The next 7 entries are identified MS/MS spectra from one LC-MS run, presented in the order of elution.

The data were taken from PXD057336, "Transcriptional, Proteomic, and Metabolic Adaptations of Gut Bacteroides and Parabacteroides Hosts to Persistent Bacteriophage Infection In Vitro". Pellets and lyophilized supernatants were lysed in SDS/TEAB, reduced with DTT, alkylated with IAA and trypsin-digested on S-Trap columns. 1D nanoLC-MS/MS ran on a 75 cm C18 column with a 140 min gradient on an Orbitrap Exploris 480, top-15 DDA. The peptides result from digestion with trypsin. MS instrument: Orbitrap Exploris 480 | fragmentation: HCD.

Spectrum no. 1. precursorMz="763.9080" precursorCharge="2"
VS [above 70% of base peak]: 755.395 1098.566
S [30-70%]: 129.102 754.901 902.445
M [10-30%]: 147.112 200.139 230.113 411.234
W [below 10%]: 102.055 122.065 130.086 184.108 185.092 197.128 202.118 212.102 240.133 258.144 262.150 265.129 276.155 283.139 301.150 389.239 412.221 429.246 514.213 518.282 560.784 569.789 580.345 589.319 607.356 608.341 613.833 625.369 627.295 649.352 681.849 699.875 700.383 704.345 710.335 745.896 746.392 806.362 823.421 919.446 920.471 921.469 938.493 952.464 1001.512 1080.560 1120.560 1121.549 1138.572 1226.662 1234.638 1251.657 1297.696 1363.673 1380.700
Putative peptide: QTAKPVPTDAEIEK
How sure: confident, 99%
Mods: none
Mass error: +1.7 ppm
Share of listed intensity explained: 92%
Measured neutral mass: 1525.801 Da
Peak assignments:
* 102.055 = E immonium
* 129.102 = y(1)-H2O
* 130.086 = y(1)-NH3
* 147.112 = y(1)
* 197.128 = int(PV)
* 200.139 = int(AK)
* 202.118 = a(2)
* 212.102 = b(2)-H2O
* 230.113 = b(2)
* 258.144 = y(2)-H2O
* 276.155 = y(2)
* 283.139 = b(3)-H2O
* 301.150 = b(3)
* 389.239 = y(3)
* 411.234 = b(4)-H2O
* 412.221 = b(4)-NH3
* 429.246 = b(4)
* 514.213 = int(PTDAE)
* 518.282 = y(4)
* 560.784 = b(11)-H2O 2+
* 569.789 = b(11) 2+
* 589.319 = y(5)
* 607.356 = b(6)-H2O
* 608.341 = b(6)-NH3
* 613.833 = y(11) 2+
* 625.369 = b(6)
* 627.295 = int(PTDAEI)
* 649.352 = y(12) 2+
* 681.849 = b(13)-H2O 2+
* 699.875 = y(13) 2+
* 700.383 = y(13) 2+ isotope
* 704.345 = y(6)
* 754.901 = p-H2O 2+
* 755.395 = p-NH3 2+
* 902.445 = y(8)
* 921.469 = b(9)-NH3
* 938.493 = b(9)
* 1001.512 = y(9)
* 1080.560 = y(10)-H2O
* 1098.566 = y(10)
* 1120.560 = b(11)-H2O
* 1121.549 = b(11)-NH3
* 1138.572 = b(11)
* 1226.662 = y(11)
* 1234.638 = b(12)-NH3
* 1251.657 = b(12)
* 1297.696 = y(12)
* 1363.673 = b(13)-NH3
* 1380.700 = b(13)

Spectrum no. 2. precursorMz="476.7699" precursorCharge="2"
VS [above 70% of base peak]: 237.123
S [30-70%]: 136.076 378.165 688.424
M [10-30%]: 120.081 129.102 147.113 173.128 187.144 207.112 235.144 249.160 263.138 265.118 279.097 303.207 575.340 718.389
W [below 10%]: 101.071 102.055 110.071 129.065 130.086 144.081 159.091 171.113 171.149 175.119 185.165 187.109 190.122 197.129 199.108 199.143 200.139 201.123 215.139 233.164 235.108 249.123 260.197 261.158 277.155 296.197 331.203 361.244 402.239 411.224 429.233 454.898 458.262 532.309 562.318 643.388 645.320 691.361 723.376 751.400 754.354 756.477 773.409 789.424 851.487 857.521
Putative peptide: TYIVDTLK
How sure: confident, 99%
Mods: none
Mass error: -2.6 ppm
Share of listed intensity explained: 52%
Measured neutral mass: 951.525 Da
Peak assignments:
* 129.102 = y(1)-H2O
* 130.086 = y(1)-NH3
* 136.076 = Y immonium
* 147.113 = y(1)
* 187.144 = int(TL-CO)
* 197.129 = int(TL-H2O)
* 215.139 = int(TL)
* 237.123 = a(2)
* 249.160 = int(YI-CO)
* 260.197 = y(2)
* 265.118 = b(2)
* 277.155 = int(YI)
* 361.244 = y(3)
* 429.233 = int(IVDT)
* 458.262 = y(4)-H2O
* 575.340 = y(5)
* 688.424 = y(6)
* 851.487 = y(7)

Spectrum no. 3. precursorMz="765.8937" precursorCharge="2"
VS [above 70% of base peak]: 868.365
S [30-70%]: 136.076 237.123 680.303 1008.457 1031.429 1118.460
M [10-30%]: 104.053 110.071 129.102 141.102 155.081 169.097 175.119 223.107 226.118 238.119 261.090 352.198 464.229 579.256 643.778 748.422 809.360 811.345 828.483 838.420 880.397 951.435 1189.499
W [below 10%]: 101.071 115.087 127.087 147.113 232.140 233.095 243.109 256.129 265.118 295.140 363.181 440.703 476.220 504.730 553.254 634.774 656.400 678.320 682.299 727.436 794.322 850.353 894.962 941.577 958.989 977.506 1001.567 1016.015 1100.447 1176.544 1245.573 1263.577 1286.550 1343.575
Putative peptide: METNNLTAPIAVEK
How sure: fairly confident, 90%
Mods: none
Mass error: -2.0 ppm
Share of listed intensity explained: 9%
Measured neutral mass: 1529.773 Da
Peak assignments:
* 104.053 = M immonium
* 129.102 = y(1)-H2O
* 147.113 = y(1)
* 233.095 = a(2)
* 261.090 = b(2)
* 656.400 = y(6)
* 727.436 = y(7)
* 828.483 = y(8)
* 941.577 = y(9)
Probably co-isolated: TLHPDNMAAGPASYGMTDTMGR (3+), giving y(1) 175.119, y(2) 232.140, b(3) 352.198, y(3) 363.181, y(4) 464.229, y(5) 579.256, b(6) 678.320, y(6) 680.303, b(7) 809.360, y(7) 811.345, y(8) 868.365, b(8) 880.397, b(9) 951.435, b(10) 1008.457, y(9) 1031.429, y(10) 1118.460, b(12) 1176.544, y(11) 1189.499, b(13) 1263.577, y(12) 1286.550, y(13) 1343.575

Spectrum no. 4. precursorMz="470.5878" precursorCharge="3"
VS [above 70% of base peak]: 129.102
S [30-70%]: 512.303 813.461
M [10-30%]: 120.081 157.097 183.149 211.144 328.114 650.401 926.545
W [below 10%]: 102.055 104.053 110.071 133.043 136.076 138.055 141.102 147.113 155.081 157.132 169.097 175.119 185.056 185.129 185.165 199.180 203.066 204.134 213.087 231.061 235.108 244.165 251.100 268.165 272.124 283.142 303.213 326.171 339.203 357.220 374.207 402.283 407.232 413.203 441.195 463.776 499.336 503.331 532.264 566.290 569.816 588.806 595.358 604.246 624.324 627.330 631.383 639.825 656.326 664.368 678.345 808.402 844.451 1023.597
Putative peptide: GVDDPLYFTVKR
How sure: confident, 99%
Mods: none
Mass error: +4.6 ppm
Share of listed intensity explained: 80%
Measured neutral mass: 1408.742 Da
Peak assignments:
* 120.081 = F immonium
* 129.102 = a(2)
* 136.076 = Y immonium
* 157.097 = b(2)
* 175.119 = y(1)
* 183.149 = int(PL-CO)
* 203.066 = int(DD-CO)
* 211.144 = int(PL)
* 213.087 = int(DP)
* 231.061 = int(DD)
* 272.124 = b(3)
* 303.213 = y(2)
* 326.171 = int(DPL)
* 328.114 = int(DDP)
* 374.207 = int(PLY)
* 402.283 = y(3)
* 407.232 = y(6) 2+
* 441.195 = int(DDPL)
* 463.776 = y(7) 2+
* 503.331 = y(4)
* 512.303 = y(8) 2+
* 569.816 = y(9) 2+
* 627.330 = y(10) 2+
* 650.401 = y(5)
* 813.461 = y(6)
* 926.545 = y(7)
* 1023.597 = y(8)

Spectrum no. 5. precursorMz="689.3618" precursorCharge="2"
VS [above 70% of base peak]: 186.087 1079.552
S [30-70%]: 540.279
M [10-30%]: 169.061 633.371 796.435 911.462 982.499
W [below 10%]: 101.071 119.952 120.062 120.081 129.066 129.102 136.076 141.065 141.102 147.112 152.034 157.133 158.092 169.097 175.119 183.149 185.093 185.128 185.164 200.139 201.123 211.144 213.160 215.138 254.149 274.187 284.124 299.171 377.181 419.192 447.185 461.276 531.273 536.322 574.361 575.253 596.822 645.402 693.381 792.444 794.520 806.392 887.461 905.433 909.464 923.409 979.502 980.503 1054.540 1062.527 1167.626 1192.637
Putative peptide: GQIPADYPYVVR
How sure: confident, 99%
Mods: none
Mass error: +0.1 ppm
Share of listed intensity explained: 83%
Measured neutral mass: 1376.709 Da
Peak assignments:
* 101.071 = Q immonium
* 136.076 = Y immonium
* 141.102 = int(PA-CO)
* 158.092 = a(2)
* 169.061 = b(2)-NH3
* 169.097 = int(PA)
* 175.119 = y(1)
* 183.149 = int(IP-CO)
* 186.087 = b(2)
* 211.144 = int(IP)
* 274.187 = y(2)
* 284.124 = int(PAD)
* 299.171 = b(3)
* 447.185 = int(PADY)
* 531.273 = y(9)-H2O 2+
* 536.322 = y(4)
* 540.279 = y(9) 2+
* 596.822 = y(10) 2+
* 633.371 = y(5)
* 796.435 = y(6)
* 911.462 = y(7)
* 982.499 = y(8)
* 1062.527 = y(9)-NH3
* 1079.552 = y(9)
* 1192.637 = y(10)

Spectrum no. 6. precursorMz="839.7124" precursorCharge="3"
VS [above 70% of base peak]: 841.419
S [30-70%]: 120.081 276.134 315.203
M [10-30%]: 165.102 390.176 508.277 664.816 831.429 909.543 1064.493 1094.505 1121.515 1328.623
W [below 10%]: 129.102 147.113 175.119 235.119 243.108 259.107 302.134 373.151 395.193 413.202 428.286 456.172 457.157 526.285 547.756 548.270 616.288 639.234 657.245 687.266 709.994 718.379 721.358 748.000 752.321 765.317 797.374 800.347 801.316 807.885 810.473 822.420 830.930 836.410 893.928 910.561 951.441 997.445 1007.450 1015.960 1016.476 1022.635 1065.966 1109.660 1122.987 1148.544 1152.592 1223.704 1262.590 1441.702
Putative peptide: FQNPEDDMVIPHPAEGGGATYGSK
How sure: fairly confident, 90%
Mods: none
Mass error: -4.9 ppm
Share of listed intensity explained: 48%
Measured neutral mass: 2516.115 Da
Peak assignments:
* 120.081 = F immonium
* 129.102 = y(1)-H2O
* 147.113 = y(1)
* 235.119 = int(PH)
* 243.108 = int(QN)
* 259.107 = b(2)-NH3
* 276.134 = b(2)
* 373.151 = b(3)-NH3
* 390.176 = b(3)
* 456.172 = int(NPED)
* 457.157 = int(PEDD)
* 547.756 = y(12) 2+
* 616.288 = y(13) 2+
* 664.816 = y(14) 2+
* 687.266 = int(PEDDMV)
* 709.994 = y(21) 3+
* 721.358 = y(15) 2+
* 752.321 = b(13)-NH3 2+
* 797.374 = y(9)
* 836.410 = y(17) 2+
* 893.928 = y(18) 2+
* 951.441 = y(19) 2+
* 997.445 = y(11)
* 1007.450 = y(20)-NH3 2+
* 1015.960 = y(20) 2+
* 1064.493 = y(21) 2+
* 1094.505 = y(12)
* 1121.515 = y(22) 2+
* 1328.623 = y(14)
* 1441.702 = y(15)

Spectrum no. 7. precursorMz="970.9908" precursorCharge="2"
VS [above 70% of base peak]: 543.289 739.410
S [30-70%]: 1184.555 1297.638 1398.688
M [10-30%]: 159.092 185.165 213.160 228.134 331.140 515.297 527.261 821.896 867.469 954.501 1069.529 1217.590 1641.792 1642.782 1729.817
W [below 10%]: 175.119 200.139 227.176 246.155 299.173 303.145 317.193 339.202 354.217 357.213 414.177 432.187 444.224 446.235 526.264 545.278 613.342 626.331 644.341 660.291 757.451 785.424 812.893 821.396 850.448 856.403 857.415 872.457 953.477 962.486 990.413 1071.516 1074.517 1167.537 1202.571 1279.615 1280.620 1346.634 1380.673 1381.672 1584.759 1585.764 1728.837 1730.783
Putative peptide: LVSGWTIDDSQPVPEAAR
How sure: confident, 99%
Mods: none
Mass error: +1.6 ppm
Share of listed intensity explained: 80%
Measured neutral mass: 1939.967 Da
Peak assignments:
* 159.092 = W immonium
* 175.119 = y(1)
* 185.165 = a(2)
* 213.160 = b(2)
* 246.155 = y(2)
* 317.193 = y(3)
* 331.140 = int(SGW)
* 339.202 = b(4)-H2O
* 357.213 = b(4)
* 432.187 = int(SGWT)
* 446.235 = y(4)
* 515.297 = a(5)
* 526.264 = y(5)-NH3
* 543.289 = b(5)
* 626.331 = b(6)-H2O
* 644.341 = b(6)
* 739.410 = y(7)
* 821.396 = y(15) 2+
* 821.896 = y(15) 2+ isotope
* 850.448 = y(8)-NH3
* 856.403 = y(16)-NH3 2+
* 867.469 = y(8)
* 872.457 = b(8)
* 954.501 = y(9)
* 1069.529 = y(10)
* 1074.517 = b(10)
* 1167.537 = y(11)-NH3
* 1184.555 = y(11)
* 1202.571 = b(11)
* 1280.620 = y(12)-NH3
* 1297.638 = y(12)
* 1380.673 = b(13)-H2O
* 1381.672 = b(13)-NH3
* 1398.688 = b(13)
* 1584.759 = y(14)
* 1585.764 = y(14) isotope
* 1641.792 = y(15)
* 1642.782 = y(15) isotope